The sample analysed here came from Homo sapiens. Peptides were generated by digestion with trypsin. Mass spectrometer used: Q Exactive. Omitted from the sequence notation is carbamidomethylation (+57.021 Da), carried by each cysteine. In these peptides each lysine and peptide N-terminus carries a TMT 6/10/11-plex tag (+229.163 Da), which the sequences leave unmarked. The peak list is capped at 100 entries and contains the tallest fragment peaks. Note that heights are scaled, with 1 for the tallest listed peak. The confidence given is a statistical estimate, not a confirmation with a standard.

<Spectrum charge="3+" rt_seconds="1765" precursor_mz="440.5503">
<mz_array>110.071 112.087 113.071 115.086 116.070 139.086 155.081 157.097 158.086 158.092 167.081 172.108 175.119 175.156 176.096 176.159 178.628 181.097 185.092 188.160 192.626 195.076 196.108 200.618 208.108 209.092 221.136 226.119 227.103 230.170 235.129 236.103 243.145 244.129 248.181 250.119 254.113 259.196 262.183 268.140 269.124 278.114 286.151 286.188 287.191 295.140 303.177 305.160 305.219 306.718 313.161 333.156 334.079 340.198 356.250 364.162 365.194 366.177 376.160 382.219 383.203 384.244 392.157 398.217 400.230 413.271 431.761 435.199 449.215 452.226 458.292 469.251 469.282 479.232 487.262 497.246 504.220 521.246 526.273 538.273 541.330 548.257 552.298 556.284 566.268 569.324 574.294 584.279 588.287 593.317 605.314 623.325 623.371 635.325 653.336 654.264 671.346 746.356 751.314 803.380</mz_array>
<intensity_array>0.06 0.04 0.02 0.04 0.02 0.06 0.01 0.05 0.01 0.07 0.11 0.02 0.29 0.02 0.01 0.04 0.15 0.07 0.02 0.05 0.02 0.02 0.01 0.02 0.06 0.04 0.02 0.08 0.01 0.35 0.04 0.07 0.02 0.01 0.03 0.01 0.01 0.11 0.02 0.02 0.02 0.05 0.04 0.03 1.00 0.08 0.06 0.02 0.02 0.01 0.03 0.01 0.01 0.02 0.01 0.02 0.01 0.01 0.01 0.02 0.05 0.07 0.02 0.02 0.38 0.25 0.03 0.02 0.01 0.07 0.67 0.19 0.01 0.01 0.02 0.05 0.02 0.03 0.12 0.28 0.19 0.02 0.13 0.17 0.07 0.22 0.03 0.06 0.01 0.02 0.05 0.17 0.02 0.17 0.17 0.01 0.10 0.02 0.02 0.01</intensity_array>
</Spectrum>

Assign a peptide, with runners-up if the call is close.
GPGQPSS[Phospho]PQR (prob. 90%); or GPGQPS[Phospho]SPQR (prob. 10%)

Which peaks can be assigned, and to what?
mz,ion
112.087,imm R-NH3
155.081,PG internal
157.097,PS-CO internal
158.092,y1-NH3
167.081,PS-H2O internal
175.119,y1
185.092,PS internal
200.618,y3++
226.119,QP internal
230.170,whole tag
235.129,y4-H3PO4++
259.196,a1
286.151,y2-NH3
287.191,b1
303.177,y2
356.250,a2
376.160,y6++
382.219,y3-H2O
383.203,y3-NH3
384.244,b2
400.230,y3
413.271,a3
469.251,y4-H3PO4
541.330,a4
552.298,b4-NH3
556.284,y5-H3PO4
569.324,b4
653.336,y6-H3PO4
654.264,y5
751.314,y6

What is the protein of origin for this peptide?
CD2 antigen cytoplasmic tail-binding protein 2 (CD2BP2, O95400), residues 189 to 198.

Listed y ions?
y1, y2, y3, y5 and y6.